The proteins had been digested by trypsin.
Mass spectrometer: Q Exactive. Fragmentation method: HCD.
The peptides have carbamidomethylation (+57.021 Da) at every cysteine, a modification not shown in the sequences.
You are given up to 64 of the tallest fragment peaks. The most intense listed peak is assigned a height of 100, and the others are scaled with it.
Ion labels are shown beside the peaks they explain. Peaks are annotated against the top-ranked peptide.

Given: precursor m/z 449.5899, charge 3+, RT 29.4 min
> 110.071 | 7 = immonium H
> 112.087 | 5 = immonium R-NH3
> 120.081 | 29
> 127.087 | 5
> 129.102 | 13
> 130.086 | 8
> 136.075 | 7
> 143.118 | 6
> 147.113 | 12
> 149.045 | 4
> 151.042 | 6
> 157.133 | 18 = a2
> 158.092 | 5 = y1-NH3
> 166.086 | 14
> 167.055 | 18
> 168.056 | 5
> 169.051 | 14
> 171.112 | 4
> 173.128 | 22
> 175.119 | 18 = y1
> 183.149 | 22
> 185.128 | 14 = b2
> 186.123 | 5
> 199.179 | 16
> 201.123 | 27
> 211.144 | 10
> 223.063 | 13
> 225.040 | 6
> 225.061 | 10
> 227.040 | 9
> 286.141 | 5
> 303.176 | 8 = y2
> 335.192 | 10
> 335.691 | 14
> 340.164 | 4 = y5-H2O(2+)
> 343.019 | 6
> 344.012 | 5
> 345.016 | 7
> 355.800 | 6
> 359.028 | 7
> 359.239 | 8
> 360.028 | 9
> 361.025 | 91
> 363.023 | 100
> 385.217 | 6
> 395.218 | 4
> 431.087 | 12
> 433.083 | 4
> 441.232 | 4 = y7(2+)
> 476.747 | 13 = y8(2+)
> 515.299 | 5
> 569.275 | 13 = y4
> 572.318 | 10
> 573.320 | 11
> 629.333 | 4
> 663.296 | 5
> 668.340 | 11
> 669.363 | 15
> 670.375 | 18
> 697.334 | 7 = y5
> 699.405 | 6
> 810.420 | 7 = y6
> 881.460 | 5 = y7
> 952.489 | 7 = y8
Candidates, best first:
1) IAPLAALQHEQR (0.99)
Mods: none
Chemical formula: C59H99N19O17
Precursor error: +0.9 ppm
Matched intensity: 17%
Observed mass: 1345.748 Da